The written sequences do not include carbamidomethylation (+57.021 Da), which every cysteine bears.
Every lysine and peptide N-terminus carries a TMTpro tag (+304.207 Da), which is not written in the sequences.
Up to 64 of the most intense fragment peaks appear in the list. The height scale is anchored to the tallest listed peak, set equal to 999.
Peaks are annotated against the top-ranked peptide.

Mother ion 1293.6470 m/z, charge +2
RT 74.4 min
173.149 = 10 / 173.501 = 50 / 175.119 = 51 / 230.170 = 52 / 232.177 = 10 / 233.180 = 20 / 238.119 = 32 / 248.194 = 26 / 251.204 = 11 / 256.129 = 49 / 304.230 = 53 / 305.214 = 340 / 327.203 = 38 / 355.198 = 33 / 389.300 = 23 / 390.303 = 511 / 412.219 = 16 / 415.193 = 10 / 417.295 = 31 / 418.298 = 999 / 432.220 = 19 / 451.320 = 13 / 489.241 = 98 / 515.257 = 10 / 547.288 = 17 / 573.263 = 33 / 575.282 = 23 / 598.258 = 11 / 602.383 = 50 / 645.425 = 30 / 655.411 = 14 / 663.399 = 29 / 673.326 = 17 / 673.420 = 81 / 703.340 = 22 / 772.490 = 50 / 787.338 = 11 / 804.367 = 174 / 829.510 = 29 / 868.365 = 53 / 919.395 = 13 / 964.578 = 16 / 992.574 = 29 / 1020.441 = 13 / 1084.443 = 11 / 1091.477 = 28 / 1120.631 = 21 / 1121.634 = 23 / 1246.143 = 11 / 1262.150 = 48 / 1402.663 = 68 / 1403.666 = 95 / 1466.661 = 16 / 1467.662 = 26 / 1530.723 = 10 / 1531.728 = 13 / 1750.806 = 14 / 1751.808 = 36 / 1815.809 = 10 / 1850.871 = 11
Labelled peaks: 175.119 (y1), 432.220 (y3), 868.365 (y7), 1084.443 (y9), 1466.661 (y13), 418.298 (b1), 602.383 (b3), 673.420 (b4), 772.490 (b5), 829.510 (b6), 992.574 (b7), 1120.631 (b8), 415.193 (y3-17), 804.367 (y7-64), 919.395 (y8-64), 1020.441 (y9-64), 1091.477 (y10-64), 1402.663 (y13-64), 1530.723 (y14-64), 1750.806 (y16-64), 655.411 (b4-18), 390.303 (a1), 645.425 (a4), 964.578 (a7), 238.119 (PSA-18 internal), 256.129 (PSA internal), 355.198 (PSAV internal), 412.219 (PSAVG internal), 575.282 (PSAVGY internal), 305.214 (intact tag), 1121.634 (b8 M+1), 1403.666 (y13-64 M+1), 1467.662 (y13 M+1), 1531.728 (y14-64 M+1)
ID: IPSAVGYQPTLATDM(ox)GTMQER
Match confidence: 55%
Not ruled out: IPSAVGYQPTLATDMGTM(ox)QER [45%]
Observed mass: 2585.279 Da

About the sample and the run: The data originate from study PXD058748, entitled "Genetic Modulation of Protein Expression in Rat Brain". Species: Rattus norvegicus. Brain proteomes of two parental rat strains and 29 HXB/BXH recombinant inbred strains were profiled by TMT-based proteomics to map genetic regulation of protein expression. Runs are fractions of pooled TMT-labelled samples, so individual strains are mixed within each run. Experimental condition: material: whole brain. Digestion enzyme: trypsin. Acquisition details: instrument Orbitrap Fusion, fragmentation HCD.